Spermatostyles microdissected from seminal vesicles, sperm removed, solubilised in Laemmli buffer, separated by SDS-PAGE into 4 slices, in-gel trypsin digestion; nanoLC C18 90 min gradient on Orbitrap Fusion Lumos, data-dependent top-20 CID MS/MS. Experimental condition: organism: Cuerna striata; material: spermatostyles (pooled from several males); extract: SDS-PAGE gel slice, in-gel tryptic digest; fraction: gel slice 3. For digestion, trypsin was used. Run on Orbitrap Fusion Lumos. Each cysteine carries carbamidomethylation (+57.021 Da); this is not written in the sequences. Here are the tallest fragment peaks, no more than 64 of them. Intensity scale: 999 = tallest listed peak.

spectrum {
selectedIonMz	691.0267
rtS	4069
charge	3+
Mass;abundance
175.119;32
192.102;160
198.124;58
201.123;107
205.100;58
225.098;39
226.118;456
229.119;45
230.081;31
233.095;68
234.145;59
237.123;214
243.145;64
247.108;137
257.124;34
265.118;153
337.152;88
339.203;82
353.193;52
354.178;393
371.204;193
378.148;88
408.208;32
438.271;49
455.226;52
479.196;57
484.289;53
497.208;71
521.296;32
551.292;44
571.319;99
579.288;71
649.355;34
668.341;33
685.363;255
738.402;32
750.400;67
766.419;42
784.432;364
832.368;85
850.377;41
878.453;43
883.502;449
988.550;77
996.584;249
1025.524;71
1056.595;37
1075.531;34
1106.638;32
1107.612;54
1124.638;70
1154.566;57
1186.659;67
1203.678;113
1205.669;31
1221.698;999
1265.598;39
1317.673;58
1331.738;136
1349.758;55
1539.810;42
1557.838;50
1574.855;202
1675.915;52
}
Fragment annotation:
y2 +SK	234.145
y3 +H	371.204
y4 +L	484.289
y5 +S	571.319
y6 +N	685.363
y7 +V	784.432
y8 +V	883.502
y9 +I	996.584
y10 +Q	1124.638
y11 +P	1221.698
y12 +Q	1349.758
y14 +PQ	1574.855
y15 +T	1675.915
b2 +YT	265.118
b4 +MT	497.208
b7 +PQQ	850.377
y3-18	353.193
y3-17	354.178
y6-17	668.341
y7-18	766.419
y10-18	1106.638
y10-17	1107.612
y11-18	1203.678
y12-18	1331.738
y14-17	1557.838
b2-18	247.108
b3-18	378.148
b4-18	479.196
b7-18	832.368
a2	237.123
int. PQ-28	198.124
int. SL	201.123
int. TM-28	205.100
int. HS	225.098
int. PQ	226.118
int. TM	233.095
int. QQ	257.124
int. PQI	339.203
int. PQIV	438.271
int. TPQQ	455.226
int. PQQPQ	579.288
Best match: YTMTPQQPQIVVNSLHSK [99%]
Formula: C91H147N25O28S
Error: +0.7 ppm
Matched intensity: 83%
Bond coverage: 14 of 17
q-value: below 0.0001
Neutral mass: 2070.058 Da